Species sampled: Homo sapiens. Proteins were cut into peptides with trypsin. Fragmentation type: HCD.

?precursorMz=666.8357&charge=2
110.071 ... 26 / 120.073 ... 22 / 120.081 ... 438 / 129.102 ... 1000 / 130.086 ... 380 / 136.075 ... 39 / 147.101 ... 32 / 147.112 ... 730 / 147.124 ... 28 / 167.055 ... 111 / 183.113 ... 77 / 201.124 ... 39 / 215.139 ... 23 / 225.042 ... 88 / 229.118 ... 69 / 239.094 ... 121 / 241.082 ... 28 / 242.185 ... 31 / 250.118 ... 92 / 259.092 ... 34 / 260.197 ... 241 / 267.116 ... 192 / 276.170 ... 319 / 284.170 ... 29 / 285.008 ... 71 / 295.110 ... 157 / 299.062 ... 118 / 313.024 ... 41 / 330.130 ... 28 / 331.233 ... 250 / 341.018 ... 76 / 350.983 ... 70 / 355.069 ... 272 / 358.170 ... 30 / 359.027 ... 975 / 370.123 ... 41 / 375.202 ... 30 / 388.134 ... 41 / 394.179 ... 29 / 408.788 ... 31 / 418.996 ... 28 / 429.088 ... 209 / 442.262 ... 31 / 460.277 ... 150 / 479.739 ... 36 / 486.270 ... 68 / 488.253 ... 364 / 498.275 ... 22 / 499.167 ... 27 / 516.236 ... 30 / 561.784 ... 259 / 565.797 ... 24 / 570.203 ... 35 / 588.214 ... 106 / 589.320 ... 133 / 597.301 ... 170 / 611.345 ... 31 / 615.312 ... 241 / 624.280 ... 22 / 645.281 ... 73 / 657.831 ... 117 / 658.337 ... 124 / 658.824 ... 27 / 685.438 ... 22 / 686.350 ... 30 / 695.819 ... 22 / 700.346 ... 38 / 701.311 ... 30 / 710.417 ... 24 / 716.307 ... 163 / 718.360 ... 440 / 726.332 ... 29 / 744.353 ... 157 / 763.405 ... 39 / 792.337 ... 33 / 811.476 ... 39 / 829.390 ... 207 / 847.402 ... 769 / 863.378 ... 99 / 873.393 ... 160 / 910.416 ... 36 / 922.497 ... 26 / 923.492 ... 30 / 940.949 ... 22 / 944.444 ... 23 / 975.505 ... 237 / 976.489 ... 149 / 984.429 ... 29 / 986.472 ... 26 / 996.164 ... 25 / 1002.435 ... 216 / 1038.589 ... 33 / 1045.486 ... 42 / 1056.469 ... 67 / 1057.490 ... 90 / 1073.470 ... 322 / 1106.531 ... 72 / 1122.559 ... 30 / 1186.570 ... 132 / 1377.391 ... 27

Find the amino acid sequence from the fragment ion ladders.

Converting the precursor at m/z 666.8357 (2+) to neutral mass gives 1331.657 Da.

y ions, from the C-terminus, starting at water plus a proton (19.018):
y1 147.112: +128.094 = K
y2 260.197: +113.085 = L/I
y3 331.233: +71.036 = A
y4 460.277: +129.044 = E
y5 589.320: +129.043 = E
y6 718.360: +129.040 = E
y7 847.402: +129.042 = E
y8 975.505: +128.103 = K
y9 1122.559: +147.054 = F
Delta mass, final y ion to intact peptide (MH+): 210.11 = a stretch that the mass alone does not identify

The b ladder begins at 1.007 (a proton) and is read from the N-terminus:
b? 358.170: +357.163 = a stretch that the mass alone does not identify
b? 486.270: +128.100 = K
b? 615.312: +129.042 = E
b? 744.353: +129.041 = E
b? 873.393: +129.040 = E
b? 1002.435: +129.042 = E
b? 1073.470: +71.035 = A
b? 1186.570: +113.100 = L/I
Interval from the last b ion to the full peptide (MH+ less H2O): 128.08 = K

Result: <gap 210.11>FKEEEEALK, incomplete where a mass is shown. Leu and Ile weigh the same, so both are written L.

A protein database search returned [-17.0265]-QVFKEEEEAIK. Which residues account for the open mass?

210.11 = [-17.0265]-QV (calculated 210.100)
Total: 1331.661 Da calculated, 1331.657 Da from the precursor.

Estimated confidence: 99%
Labelled peaks: y1 at 147.112; y2 at 260.197; y3 at 331.233; y4 at 460.277; y5 at 589.320; y6 at 718.360; y7 at 847.402; y8 at 975.505; y8^2+ at 488.253; y9 at 1122.559; y9^2+ at 561.784; b3 at 358.170; b4 at 486.270; b5 at 615.312; b6 at 744.353; b7 at 873.393; b8 at 1002.435; b9 at 1073.470; b10 at 1186.570; y1-18 at 129.102; y1-17 at 130.086; y2-18 at 242.185; y4-18 at 442.262; y6-18 at 700.346; y7-18 at 829.390; y8-17^2+ at 479.739; b5-18 at 597.301; b6-18 at 726.332; b8-18 at 984.429; b9-17 at 1056.469; a2 at 183.113; a9 at 1045.486; precursor-18^2+ at 657.831; int. EE-18 at 241.082; int. EE at 259.092; int. FK at 276.170; int. EEA at 330.130; int. EEE-18 at 370.123; int. EEE at 388.134; Imm-F at 120.081; precursor-18^2+ iso1 at 658.337